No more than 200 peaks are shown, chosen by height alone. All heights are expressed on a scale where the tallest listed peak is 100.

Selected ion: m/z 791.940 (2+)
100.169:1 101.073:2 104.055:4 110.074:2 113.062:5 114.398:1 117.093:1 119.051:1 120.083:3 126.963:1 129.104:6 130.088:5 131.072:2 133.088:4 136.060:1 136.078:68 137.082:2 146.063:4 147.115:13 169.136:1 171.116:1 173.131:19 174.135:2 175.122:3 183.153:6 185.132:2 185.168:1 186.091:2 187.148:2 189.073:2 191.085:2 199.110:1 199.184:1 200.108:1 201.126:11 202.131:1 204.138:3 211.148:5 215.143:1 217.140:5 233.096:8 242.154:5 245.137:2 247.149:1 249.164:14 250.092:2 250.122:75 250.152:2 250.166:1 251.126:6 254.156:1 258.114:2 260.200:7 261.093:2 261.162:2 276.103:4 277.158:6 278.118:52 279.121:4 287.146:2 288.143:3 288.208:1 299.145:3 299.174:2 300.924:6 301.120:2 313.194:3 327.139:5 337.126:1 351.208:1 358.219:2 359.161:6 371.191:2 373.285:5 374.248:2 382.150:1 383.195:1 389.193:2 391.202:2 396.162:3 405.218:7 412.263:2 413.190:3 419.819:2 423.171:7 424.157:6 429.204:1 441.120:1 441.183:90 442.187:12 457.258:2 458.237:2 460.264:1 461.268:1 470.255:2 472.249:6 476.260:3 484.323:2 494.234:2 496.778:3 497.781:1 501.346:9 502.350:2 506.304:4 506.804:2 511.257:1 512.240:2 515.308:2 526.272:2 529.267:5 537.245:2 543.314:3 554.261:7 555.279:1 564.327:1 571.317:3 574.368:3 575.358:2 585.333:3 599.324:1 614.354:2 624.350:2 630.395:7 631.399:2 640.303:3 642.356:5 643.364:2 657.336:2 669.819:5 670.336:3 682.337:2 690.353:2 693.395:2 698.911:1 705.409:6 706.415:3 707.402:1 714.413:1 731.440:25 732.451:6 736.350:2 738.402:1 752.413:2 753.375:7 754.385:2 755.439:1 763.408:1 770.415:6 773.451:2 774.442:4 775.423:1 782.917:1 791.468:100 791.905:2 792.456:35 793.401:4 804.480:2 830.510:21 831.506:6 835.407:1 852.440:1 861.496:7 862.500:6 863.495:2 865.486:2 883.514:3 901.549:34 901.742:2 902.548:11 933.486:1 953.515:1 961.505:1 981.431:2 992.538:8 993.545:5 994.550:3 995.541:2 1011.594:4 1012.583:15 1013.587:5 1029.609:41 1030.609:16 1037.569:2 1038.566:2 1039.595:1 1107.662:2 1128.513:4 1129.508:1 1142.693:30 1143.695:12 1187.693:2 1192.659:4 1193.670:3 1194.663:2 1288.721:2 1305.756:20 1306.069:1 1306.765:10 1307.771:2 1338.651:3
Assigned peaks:
- 147.12: y1 +K
- 260.20: y2 +I
- 373.29: y3 +I
- 501.35: y4 +Q
- 630.40: y5 +E
- 731.44: y6 +T
- 830.51: y7 +V
- 901.55: y8 +A
- 1029.61: y9 +Q
- 515.31: y9(2+)
- 1142.69: y10 +I
- 1305.76: y11 +Y
- 278.12: b2 +NY
- 441.18: b3 +Y
- 852.44: b7
- 129.10: y1-18
- 130.09: y1-17
- 484.32: y4-17
- 714.41: y6-17
- 1011.59: y9-18
- 1012.58: y9-17
- 506.30: y9-18(2+)
- 1288.72: y11-17
- 261.09: b2-17
- 423.17: b3-18
- 424.16: b3-17
- 537.25: b4-17
- 835.41: b7-17
- 250.12: a2
- 413.19: a3
- 171.12: int(AV)
- 173.13: int(VT-28)
- 201.13: int(VT)
- 242.15: int(IQ)
- 249.16: int(YI-28)
- 258.11: int(EQ)
- 277.16: int(YI)
- 299.15: int(YY-28)
- 299.17: int(QAV)
- 313.19: int(IQA)
- 327.14: int(YY)
- 359.16: int(TEQ)
- 405.22: int(YIQ)
- 412.26: int(IQAV)
- 472.25: int(TEQI)
- 476.26: int(YIQA)
- 101.07: immonium Q
- 136.08: immonium Y
- 137.08: immonium Y+i
- 174.14: int(VT-28)+i
- 202.13: int(VT)+i
- 251.13: a2+i
- 279.12: b2+i
- 442.19: b3+i
- 502.35: y4+i
- 506.80: y9-18(2+)+i
- 631.40: y5+i
- 831.51: y7+i
- 902.55: y8+i
- 1013.59: y9-17+i
- 1030.61: y9+i
- 1143.70: y10+i
- 1306.77: y11+i
- 1307.77: y11+2i
Interpretation: NYYIQAVTEQIIK (prob. 99%)
Formula: C73H115N17O22; Intensity explained: 62%; Bonds covered: 11 of 12; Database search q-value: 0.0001; From protein: Nitroreductase family protein (ydgI, A0A1D2KAH3); Measured neutral mass: 1581.865 Da; Order not shown by the fragments: N1-Y2

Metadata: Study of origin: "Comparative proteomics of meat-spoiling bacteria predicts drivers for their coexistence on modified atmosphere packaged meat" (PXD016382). Sample conditions: material: bacterial cells; medium: meat simulation medium; time: exponential growth phase. The peptides result from digestion with trypsin. Instrument = Q Exactive HF-X; fragmentation = HCD.